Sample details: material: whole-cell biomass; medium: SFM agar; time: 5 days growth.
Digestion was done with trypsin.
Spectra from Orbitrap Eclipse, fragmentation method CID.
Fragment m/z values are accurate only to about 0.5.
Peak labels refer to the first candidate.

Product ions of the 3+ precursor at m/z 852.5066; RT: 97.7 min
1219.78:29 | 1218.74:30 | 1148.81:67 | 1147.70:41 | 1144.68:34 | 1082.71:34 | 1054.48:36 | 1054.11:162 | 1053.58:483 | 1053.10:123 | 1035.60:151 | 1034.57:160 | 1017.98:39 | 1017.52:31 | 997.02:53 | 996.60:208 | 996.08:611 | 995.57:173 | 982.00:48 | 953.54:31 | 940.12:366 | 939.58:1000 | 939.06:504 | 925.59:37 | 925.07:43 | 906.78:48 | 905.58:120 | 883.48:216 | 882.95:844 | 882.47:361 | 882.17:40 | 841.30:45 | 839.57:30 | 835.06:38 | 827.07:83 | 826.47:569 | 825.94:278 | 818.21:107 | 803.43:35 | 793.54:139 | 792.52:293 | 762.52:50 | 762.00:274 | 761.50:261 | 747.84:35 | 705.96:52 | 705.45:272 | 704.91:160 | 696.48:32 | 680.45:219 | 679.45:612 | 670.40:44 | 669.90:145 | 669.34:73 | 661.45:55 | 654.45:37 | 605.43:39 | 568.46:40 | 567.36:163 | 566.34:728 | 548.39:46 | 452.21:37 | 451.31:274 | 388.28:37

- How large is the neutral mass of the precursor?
  2554.498 Da. Working: subtract the proton mass 1.00728 from the m/z, then multiply by 3.

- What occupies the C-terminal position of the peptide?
  Lysine, symbol K.

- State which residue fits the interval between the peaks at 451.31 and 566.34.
  The gap equals 115.03 and corresponds to aspartate (D), which has a residue mass of 115.03.

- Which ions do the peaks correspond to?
  y1 at 451.31, y1 isotope at 452.21, y2-H2O at 548.39, y2 at 566.34, y2 isotope at 567.36, b8²⁺ at 605.43, b3 at 654.45, y3-H2O at 661.45, b9²⁺ at 669.34, y3 at 679.45, y3 isotope at 680.45, b10²⁺ at 704.91, b11²⁺ at 761.50, y4 at 792.52, y4 isotope at 793.54, b12²⁺ at 825.94, b13²⁺ at 882.95, y5 at 905.58, a6 at 925.59, b14²⁺ at 939.06, b6 at 953.54, b15²⁺ at 996.08, y6 at 1034.57, b16²⁺ at 1053.58, y7 at 1147.70, y8 at 1218.74, y8 isotope at 1219.78

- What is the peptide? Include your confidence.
  [TMTpro]-VLHALDQQQAIELLLDK[TMTpro] 0.99

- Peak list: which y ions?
  y1, y2, y3, y4, y5, y6, y7 and y8.

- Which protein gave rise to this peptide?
  Transcription termination factor Rho (rho, A0A291QGB5), residues 636 to 652.